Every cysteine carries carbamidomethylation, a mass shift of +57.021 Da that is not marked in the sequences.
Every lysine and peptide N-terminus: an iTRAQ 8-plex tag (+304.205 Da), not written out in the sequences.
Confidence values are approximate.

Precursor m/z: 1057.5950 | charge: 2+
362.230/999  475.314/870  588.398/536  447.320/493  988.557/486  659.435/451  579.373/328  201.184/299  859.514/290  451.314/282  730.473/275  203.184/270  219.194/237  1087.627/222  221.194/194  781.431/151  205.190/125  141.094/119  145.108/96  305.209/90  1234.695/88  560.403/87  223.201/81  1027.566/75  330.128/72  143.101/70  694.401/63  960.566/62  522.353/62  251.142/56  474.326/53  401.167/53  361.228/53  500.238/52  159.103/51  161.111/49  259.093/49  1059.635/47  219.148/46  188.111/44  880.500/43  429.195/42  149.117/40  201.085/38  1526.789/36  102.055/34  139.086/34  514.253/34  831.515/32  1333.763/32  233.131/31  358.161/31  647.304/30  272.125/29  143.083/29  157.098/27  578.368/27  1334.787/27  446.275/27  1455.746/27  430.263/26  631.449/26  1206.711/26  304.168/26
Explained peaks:
102.055: E immonium
201.085: int. AE
259.093: int. EE
272.125: int. AAE
305.209: intact tag
330.128: int. AEE
358.161: int. EEV
362.230: b1
401.167: int. AAEE
429.195: int. AEEV
447.320: a2
451.314: y1
475.314: b2
522.353: y2
560.403: a3
579.373: y3
588.398: b3
659.435: b4
694.401: y4
730.473: b5
781.431: y5
831.515: a6
859.514: b6
880.500: y6
960.566: a7
988.557: b7
1027.566: y7
1059.635: a8
1087.627: b8
1234.695: b9
1333.763: b10
1455.746: y11
1526.789: y12
Possible sequences:
#1 GIIAAEEVFVSDGAK (0.99)
Modifications: only the fixed ones; Error: -6.0 ppm; Matched intensity: 74%; Cleavages seen: 14 of 14; Stretches of unproven order: none

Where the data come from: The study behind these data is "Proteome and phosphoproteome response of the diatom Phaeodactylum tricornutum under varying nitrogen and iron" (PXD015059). The biological material was derived from Phaeodactylum tricornutum. Recorded for this sample: material: cells. enzyme=trypsin. MS/MS acquired on LTQ Orbitrap Velos.